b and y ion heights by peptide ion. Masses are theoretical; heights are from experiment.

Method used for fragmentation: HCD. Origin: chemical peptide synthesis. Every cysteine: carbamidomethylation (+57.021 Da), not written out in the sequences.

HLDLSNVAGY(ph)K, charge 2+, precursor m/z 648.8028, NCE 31
147.113 28 y1
251.150 91 b2
366.177 21 b3
390.142 19 y2
390.206 3 b7²⁺
425.725 2 b8²⁺
447.164 47 y3
479.261 13 b4
518.201 50 y4
566.293 7 b5
617.269 13 y5
680.336 12 b6
731.312 13 y6
779.405 19 b7
818.344 28 y7
850.442 11 b8
907.463 9 b9
931.428 26 y8
1046.455 100 y9
1150.493 7 b10
1159.539 45 y10

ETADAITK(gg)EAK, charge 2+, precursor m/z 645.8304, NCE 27
147.113 10 y1
218.150 12 y2
231.098 15 b2
302.135 4 b3
347.193 8 y3
417.162 7 b4
488.199 12 b5
495.267 6 y8²⁺
530.785 14 y9²⁺
537.259 3 b9²⁺
581.309 6 y10²⁺
589.330 22 y4
601.283 4 b6
690.378 100 y5
702.330 3 b7
803.462 60 y6
874.499 45 y7
989.526 37 y8
1060.563 44 y9

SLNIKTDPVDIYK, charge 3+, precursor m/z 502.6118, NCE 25
147.113 7 y1
201.123 45 b2
278.676 3 b5²⁺
310.176 11 y2
367.708 63 y6²⁺
386.714 8 b7²⁺
423.260 7 y3
425.221 6 y7²⁺
435.240 1 b8²⁺
475.745 1 y8²⁺
538.287 37 y4
556.345 6 b5
596.335 3 y10²⁺
637.356 13 y5
653.356 100 y11²⁺
657.393 2 b6
709.898 2 y12²⁺
734.408 76 y6
772.420 13 b7
849.435 9 y7
869.473 3 b8
950.483 18 y8

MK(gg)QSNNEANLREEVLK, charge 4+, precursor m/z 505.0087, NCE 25
147.113 7 y1
260.197 4 y2
352.163 5 b5²⁺
374.186 7 b2
387.229 4 y6²⁺
409.185 8 b6²⁺
443.771 4 y7²⁺
473.706 8 b7²⁺
500.793 15 y8²⁺
502.244 8 b3
536.311 100 y9²⁺
589.276 7 b4
600.833 61 y10²⁺
624.307 5 b15³⁺
629.329 15 y15³⁺
657.854 67 y11²⁺
703.319 6 b5
714.876 6 y12²⁺
758.392 6 y13²⁺
817.362 3 b6
822.421 3 y14²⁺

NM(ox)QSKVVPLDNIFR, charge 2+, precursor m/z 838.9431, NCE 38
175.119 16 y1
262.086 29 b2
322.187 5 y2
390.144 8 b3
435.271 2 y3
477.176 6 b4
549.314 57 y4
605.271 3 b5
664.341 6 y5
704.340 5 b6
777.425 3 y6
803.408 3 b7
874.478 100 y7
973.547 54 y8
1072.615 47 y9
1200.710 15 y10
1287.742 19 y11
1415.801 4 y12

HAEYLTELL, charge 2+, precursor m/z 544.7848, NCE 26
132.102 18 y1
209.103 2 b2
245.186 25 y2
338.146 1 b3
358.174 2 b6²⁺
422.695 3 b7²⁺
479.237 2 b8²⁺
501.209 5 b4
614.293 18 b5
715.341 11 b6
844.384 100 b7
957.468 24 b8